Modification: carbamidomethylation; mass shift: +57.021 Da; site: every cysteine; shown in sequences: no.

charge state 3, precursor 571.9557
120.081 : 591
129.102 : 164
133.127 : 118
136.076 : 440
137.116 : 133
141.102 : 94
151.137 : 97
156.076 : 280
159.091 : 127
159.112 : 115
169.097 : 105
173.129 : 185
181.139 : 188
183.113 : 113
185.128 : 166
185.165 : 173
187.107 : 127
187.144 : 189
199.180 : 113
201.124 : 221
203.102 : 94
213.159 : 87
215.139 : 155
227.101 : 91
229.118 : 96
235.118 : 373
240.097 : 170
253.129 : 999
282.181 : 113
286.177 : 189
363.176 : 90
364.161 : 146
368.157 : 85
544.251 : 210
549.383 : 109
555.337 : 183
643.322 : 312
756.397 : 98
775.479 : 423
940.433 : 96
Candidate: VSLDNQEATIVYQPH, probability 90%
Neutral mass: 1712.845 Da; Residues the ladder does not order: V1-S2, L3-T9, Y12-Q13
Peaks accounted for: imm Y at 136.08; y1 at 156.08; a2 at 159.11; b2-H2O at 169.10; b2 at 187.11; y2-H2O at 235.12; y2 at 253.13; b3-H2O at 282.18; int ATI at 286.18; y3-H2O at 363.18; y3-NH3 at 364.16; y4 at 544.25; y5 at 643.32; y6 at 756.40; b9-H2O at 940.43

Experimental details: Species: Homo sapiens. Sample details: material: cultured cells; fraction: HILIC fraction 10. Fragment ions were generated by HCD.